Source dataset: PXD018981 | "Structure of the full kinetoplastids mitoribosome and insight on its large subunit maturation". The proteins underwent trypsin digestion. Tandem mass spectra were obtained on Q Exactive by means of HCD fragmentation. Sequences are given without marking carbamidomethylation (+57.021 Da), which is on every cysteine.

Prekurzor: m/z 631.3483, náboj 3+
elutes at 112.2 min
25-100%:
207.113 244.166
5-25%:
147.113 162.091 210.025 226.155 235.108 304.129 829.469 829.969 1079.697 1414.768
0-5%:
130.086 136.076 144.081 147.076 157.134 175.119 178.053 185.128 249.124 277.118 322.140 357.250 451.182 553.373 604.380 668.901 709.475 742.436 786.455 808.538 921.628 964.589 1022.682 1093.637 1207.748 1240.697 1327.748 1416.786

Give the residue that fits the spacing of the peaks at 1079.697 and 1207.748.
Here the gap is 128.051, a match for glutamine (Q) with its residue mass of 128.059.

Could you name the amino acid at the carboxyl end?
Lysine, i.e. K.

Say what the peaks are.
147.113,y1
244.166,y2
357.250,y3
553.373,y5
709.475,y6
808.538,y7
921.628,y8
1022.682,y9
1079.697,y10
1207.748,y11
604.380,y11++
668.901,y12++
742.436,y13++
829.469,y15++
235.108,b2
322.140,b3
130.086,y1-NH3
226.155,y2-H2O
304.129,b3-H2O
207.113,a2
249.124,int(FE-CO)
277.118,int(FE)
451.182,int(SSFE)
829.969,y15++ isotope

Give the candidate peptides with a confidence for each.
SFSSFEQGTLVRPVLPK (prob. 0.99)

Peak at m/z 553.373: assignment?
m/z 553.373 is identified as y5, representing the last 5 residues (PVLPK), charge 1+.